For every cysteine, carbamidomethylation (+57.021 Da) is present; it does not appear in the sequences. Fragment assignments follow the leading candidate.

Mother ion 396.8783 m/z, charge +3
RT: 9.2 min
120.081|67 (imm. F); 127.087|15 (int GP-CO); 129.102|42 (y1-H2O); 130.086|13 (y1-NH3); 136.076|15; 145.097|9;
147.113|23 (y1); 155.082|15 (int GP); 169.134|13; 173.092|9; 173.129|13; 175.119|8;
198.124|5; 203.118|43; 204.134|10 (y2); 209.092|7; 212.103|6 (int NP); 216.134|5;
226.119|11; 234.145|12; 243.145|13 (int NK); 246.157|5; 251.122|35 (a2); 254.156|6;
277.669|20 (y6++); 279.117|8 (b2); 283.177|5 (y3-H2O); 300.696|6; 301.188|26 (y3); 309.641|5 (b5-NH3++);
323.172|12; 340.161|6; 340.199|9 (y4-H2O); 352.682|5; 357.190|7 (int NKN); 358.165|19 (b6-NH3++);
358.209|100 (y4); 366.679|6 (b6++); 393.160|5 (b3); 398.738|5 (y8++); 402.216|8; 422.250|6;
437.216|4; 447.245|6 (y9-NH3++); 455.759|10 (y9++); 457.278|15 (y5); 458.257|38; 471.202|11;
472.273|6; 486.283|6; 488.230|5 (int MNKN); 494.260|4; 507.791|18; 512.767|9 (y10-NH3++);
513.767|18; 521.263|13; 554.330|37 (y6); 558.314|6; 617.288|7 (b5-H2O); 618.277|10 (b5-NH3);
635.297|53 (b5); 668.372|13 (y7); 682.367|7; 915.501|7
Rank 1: FMNKNPVGPGK
Confidence in the match: very high, 99%
Next best: none
Mods: none
Chemical formula: C53H85N15O14S
Calculated monoisotopic mass: 1187.6121 Da
Bond coverage: 9 of 10
Protein match: Radial spoke head 1 homolog (Rsph1, Q8VIG3)
Protein positions: 163-173
Protein's organism: Mus musculus
Observed mass: 1187.613 Da

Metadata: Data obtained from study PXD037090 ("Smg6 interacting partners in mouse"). The biological material was derived from Mus musculus. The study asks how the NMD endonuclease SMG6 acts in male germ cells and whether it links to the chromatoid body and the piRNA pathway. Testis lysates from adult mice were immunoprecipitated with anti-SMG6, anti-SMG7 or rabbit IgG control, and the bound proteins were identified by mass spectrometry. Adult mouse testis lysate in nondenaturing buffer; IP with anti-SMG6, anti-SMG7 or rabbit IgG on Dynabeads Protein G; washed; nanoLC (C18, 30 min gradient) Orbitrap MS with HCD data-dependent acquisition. Conditions of this sample: material: chromatoid body from testis; genotype: Smg6 germ-cell conditional knockout (Ngn3-Cre); extract: DDX4 immunoprecipitation (chromatoid body isolation). Enzymatic digestion was performed using trypsin. These are HCD spectra acquired on LTQ Orbitrap Elite.